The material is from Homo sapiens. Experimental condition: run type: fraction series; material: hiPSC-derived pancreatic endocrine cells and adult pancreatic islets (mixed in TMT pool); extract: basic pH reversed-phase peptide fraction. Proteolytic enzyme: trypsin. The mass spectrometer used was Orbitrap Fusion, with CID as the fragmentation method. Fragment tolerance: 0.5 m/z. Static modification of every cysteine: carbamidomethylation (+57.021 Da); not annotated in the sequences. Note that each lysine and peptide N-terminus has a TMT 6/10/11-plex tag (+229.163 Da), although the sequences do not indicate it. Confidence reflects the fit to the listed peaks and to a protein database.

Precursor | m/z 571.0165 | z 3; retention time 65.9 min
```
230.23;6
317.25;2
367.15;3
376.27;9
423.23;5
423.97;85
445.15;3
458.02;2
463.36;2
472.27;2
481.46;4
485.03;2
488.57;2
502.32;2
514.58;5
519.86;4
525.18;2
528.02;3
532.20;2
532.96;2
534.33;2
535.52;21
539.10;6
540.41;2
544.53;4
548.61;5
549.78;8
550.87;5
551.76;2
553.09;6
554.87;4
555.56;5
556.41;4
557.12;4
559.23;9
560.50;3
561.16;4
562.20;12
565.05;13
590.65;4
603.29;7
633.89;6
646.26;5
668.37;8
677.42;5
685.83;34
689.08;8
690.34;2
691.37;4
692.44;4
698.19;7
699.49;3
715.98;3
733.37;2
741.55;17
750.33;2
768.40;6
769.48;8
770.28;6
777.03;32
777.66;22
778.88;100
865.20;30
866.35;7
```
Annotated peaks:
376.27  y1 +K
423.97  y3++ +LK
554.87  y5++ +FD
633.89  y7++ +SA
317.25  b1 +S
445.15  b2 +Q
603.29  b4 +SA
750.33  b5 +F
865.20  b6 +D
668.37  b8++ +LK
689.08  y8-H2O++
565.05  prec-H2O+++
866.35  b6 iso1
Peptide: SQSAFDLKK 0.99
Mods: only the fixed ones | Monoisotopic mass: 1710.0285 Da | Precursor error: -0.5 ppm | Matched intensity: 31% | Bonds covered: 6 of 8 | Protein: Structural maintenance of chromosomes protein 2 (SMC2, O95347) | Organism: Homo sapiens | Residues whose order the peaks leave open: S3-A4, L7-K8